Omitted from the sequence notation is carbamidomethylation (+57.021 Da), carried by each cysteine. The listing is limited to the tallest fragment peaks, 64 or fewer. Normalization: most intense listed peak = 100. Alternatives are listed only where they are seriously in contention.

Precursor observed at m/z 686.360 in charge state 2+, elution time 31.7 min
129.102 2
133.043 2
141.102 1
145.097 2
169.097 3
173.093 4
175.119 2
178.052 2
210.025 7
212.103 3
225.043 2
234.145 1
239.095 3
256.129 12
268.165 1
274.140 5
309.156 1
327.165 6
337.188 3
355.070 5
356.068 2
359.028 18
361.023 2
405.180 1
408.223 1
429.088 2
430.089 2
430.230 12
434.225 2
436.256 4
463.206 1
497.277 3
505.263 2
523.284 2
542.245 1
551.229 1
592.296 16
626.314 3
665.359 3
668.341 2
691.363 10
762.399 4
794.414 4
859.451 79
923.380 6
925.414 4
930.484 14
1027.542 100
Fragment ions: y2 = 234.15, y4 = 434.23, y5 = 505.26, y6 = 592.30, y7 = 691.36, y8 = 762.40, y9 = 859.45, y9 2+ = 430.23, y10 = 930.48, y11 = 1027.54, b2 = 173.09, b3 = 274.14, y1-H2O = 129.10, b3-H2O = 256.13, b4-H2O = 327.17, a2 = 145.10, int(AP-CO) = 141.10, int(AP) = 169.10, int(PAV) = 268.17, int(APAP) = 337.19, int(PAPAV) = 436.26, int(PAPAVS) = 523.28
Putative IDs:
- TATAPAPAVSAAESK	0.99
PTMs: none | Molecular formula: C58H98N16O22 | Matched intensity: 77% | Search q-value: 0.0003 | From protein: Syntaxin 6 (CHLRE_06g290100v5, Q8S4W5) | Species: Chlamydomonas reinhardtii | Observed mass: 1370.705 Da

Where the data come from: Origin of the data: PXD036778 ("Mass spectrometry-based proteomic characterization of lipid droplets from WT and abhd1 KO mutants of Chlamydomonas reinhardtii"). The sample is from Chlamydomonas reinhardtii. Experimental condition: material: isolated lipid droplets; treatment: nitrogen starvation; genotype: abhd1-1 knockout. The sample was digested using trypsin. Acquisition was done on Q Exactive HF.